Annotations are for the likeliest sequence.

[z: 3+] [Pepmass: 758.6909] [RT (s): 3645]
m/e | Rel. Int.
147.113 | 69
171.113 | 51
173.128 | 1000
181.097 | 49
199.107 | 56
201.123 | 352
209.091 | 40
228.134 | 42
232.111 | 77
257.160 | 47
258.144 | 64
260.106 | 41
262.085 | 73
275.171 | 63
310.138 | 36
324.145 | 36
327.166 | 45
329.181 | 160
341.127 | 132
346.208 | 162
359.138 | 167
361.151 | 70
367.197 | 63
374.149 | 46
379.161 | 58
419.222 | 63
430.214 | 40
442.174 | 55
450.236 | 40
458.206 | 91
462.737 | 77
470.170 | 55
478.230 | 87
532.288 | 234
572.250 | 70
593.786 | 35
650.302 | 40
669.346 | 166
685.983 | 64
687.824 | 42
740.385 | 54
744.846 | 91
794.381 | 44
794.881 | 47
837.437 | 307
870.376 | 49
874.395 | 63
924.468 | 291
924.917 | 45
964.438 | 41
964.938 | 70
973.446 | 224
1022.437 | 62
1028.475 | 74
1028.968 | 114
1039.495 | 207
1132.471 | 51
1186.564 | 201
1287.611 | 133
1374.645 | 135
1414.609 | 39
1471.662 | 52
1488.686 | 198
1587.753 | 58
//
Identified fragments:
ion	m/z
y1+ +K	147.113
y2+ +Q	275.171
y3+ +A	346.208
y4+ +W	532.288
y5+ +H	669.346
y6+ +A	740.385
y7+ +P	837.437
y7++	419.222
y8+ +S	924.468
y8++	462.737
y9+ +D	1039.495
y10+ +F	1186.564
y10++	593.786
y11+ +T	1287.611
y12+ +S	1374.645
y12++	687.824
y13+ +N	1488.686
y13++	744.846
y14+ +V	1587.753
y14++	794.381
y15++ +C[+57.0215]	874.395
y16++ +T	924.917
y17++ +P	973.446
b2+ +TV	201.123
b3+ +Q	329.181
b17++	964.938
y2-H2O+	257.160
y2-NH3+	258.144
y13-NH3+	1471.662
y17-H2O++	964.438
y18-H2O++	1028.475
y18-NH3++	1028.968
a2+	173.128
internal-PT-CO	171.113
internal-PT-H2O	181.097
internal-PT	199.107
internal-VQ	228.134
internal-C[+57.0215]V-CO	232.111
internal-C[+57.0215]V	260.106
internal-TC[+57.0215]	262.085
internal-HW	324.145
internal-QPT	327.166
internal-PTC[+57.0215]-H2O	341.127
internal-PTC[+57.0215]	359.138
internal-TC[+57.0215]V	361.151
internal-C[+57.0215]VN	374.149
internal-PTC[+57.0215]V	458.206
internal-PTC[+57.0215]VN	572.250
y14++ isotope	794.881
Rank 1: TVQPTC[+57.0215]VNSTFDSPAHWAQK, 0.99
PTMs: carbamidomethylation on C6 | Chemical formula: C99H148N28O32S | Calculated mass: 2273.0535 Da | Precursor mass error: -1.2 ppm | Cleavages seen: 18 of 19 | Protein's organism: Homo sapiens | Precursor neutral mass: 2273.051 Da | Residues the ladder does not order: T1-V2

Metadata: The origin of the sample is Homo sapiens. The sample: material: cells; genotype: wild type EGFR; extract: EGFR immunoprecipitate; method: AP-MS, Q Exactive. Precursor fragmentation: HCD.